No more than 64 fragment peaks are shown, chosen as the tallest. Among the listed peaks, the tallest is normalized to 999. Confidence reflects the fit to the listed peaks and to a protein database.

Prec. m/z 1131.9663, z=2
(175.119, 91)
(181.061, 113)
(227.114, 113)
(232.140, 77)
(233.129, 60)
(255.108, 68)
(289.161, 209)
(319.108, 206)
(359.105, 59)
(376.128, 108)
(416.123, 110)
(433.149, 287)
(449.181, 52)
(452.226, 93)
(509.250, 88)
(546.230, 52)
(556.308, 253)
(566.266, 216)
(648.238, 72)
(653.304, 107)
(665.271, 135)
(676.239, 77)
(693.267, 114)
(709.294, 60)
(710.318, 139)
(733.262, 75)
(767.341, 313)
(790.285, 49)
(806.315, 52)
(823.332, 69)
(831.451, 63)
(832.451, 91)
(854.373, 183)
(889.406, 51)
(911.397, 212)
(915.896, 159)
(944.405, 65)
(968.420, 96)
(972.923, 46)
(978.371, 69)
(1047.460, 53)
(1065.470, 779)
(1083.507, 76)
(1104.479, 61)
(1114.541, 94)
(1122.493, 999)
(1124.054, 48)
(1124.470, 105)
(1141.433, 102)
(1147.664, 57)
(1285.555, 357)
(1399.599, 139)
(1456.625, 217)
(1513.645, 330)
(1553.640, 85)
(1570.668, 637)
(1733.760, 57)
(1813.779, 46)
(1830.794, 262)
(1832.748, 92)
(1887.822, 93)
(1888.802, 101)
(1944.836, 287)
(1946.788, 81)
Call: (+57.02)-NM(+15.99)GGPYGGGNYGPGGSGGSGGYGGR - 60%
Marked peaks:
(175.119, 91) y1
(181.061, 113) ?
(227.114, 113) ?
(232.140, 77) y2
(233.129, 60) ?
(255.108, 68) b2-CH4SO
(289.161, 209) y3
(319.108, 206) b2
(359.105, 59) b3-NH3
(376.128, 108) b3
(416.123, 110) b4-NH3
(433.149, 287) b4
(449.181, 52) ?
(452.226, 93) y4
(509.250, 88) y5
(546.230, 52) int PYGGGN
(556.308, 253) ?
(566.266, 216) y6
(648.238, 72) ?
(653.304, 107) y7
(665.271, 135) a6
(676.239, 77) b6-NH3
(693.267, 114) b6
(709.294, 60) ?
(710.318, 139) y8
(733.262, 75) b7-NH3
(767.341, 313) y9
(790.285, 49) b8-NH3
(806.315, 52) ?
(823.332, 69) ?
(831.451, 63) ?
(832.451, 91) ?
(854.373, 183) y10
(889.406, 51) ?
(911.397, 212) y11
(915.896, 159) y21^2
(944.405, 65) y22^2
(968.420, 96) y12
(972.923, 46) y23^2
(978.371, 69) b10
(1047.460, 53) y13-H2O
(1065.470, 779) y13
(1083.507, 76) ?
(1104.479, 61) y14-H2O
(1114.541, 94) ?
(1122.493, 999) y14
(1124.054, 48) ?
(1124.470, 105) ?
(1141.433, 102) b11
(1147.664, 57) ?
(1285.555, 357) y15
(1399.599, 139) y16
(1456.625, 217) y17
(1513.645, 330) y18
(1553.640, 85) y19-NH3
(1570.668, 637) y19
(1733.760, 57) ?
(1813.779, 46) y21-NH3
(1830.794, 262) y21
(1832.748, 92) ?
(1887.822, 93) y22
(1888.802, 101) ?
(1944.836, 287) y23
(1946.788, 81) ?

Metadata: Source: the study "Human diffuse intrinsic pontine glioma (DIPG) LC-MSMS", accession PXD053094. Sample species: Homo sapiens. Recorded for this sample: material: anti-Flag immunoprecipitate from whole-cell lysate; extract: Flag affinity pull-down, SDS-PAGE gel bands. Protein cleavage by trypsin. Acquisition details: instrument Q Exactive HF, fragmentation HCD.